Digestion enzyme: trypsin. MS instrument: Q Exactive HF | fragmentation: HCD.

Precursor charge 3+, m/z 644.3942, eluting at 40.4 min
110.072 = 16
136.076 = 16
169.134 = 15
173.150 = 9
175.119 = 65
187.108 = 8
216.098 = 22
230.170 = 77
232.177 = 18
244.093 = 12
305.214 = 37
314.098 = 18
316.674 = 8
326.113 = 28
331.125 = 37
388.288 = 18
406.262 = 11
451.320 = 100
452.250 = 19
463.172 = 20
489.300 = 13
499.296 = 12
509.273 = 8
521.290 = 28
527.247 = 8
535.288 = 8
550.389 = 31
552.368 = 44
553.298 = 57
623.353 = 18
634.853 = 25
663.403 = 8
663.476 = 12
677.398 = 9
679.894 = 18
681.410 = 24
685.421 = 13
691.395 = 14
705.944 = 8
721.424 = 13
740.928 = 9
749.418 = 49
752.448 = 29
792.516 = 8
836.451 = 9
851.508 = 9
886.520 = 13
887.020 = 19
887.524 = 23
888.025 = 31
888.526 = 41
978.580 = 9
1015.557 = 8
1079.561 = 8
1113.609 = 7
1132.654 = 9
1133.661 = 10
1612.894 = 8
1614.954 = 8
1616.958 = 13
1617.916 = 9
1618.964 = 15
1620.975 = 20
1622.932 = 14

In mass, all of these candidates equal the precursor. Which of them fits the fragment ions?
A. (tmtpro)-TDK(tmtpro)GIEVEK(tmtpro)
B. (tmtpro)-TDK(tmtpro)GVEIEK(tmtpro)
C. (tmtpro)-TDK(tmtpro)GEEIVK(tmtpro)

C, i.e. (tmtpro)-TDK(tmtpro)GEEIVK(tmtpro). b and y ions that find a matching peak: 6 for A, 6 for B and 11 for C.

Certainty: confident, 99%
Ion assignments:
ion	m/z
cleaved tag	305.214
b1	406.262
y1	451.320
b2	521.290
y2	550.389
b6^2	634.853
y3	663.476
b7^2	691.395
y7^2	705.944
b8^2	740.928
y4	792.516
y6	978.580